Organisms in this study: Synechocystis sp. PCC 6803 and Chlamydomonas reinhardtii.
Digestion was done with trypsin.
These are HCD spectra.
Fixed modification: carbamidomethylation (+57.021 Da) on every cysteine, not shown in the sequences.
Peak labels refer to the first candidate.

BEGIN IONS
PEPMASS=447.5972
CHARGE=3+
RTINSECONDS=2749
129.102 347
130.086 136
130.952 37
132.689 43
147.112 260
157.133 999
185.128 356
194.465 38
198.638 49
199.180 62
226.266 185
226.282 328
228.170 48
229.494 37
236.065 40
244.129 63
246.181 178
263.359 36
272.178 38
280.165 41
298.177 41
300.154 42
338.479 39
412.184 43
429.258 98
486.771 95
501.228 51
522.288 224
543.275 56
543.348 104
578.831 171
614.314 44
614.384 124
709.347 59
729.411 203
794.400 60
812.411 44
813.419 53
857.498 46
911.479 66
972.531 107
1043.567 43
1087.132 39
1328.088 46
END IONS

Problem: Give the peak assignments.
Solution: 129.102 -> y1-H2O | 130.086 -> y1-NH3 | 147.112 -> y1 | 157.133 -> a2 | 185.128 -> b2 | 228.170 -> y2-H2O | 244.129 -> DK internal | 246.181 -> y2 | 272.178 -> y5++ | 298.177 -> b6-NH3++ | 300.154 -> LAD internal | 429.258 -> y8++ | 486.771 -> y9++ | 522.288 -> y10++ | 543.348 -> y5 | 578.831 -> y11++ | 614.384 -> y6 | 729.411 -> y7 | 857.498 -> y8 | 972.531 -> y9 | 1043.567 -> y10

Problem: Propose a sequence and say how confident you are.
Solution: ALLADKDAPTVVK
Match confidence: 99%
Other candidates: none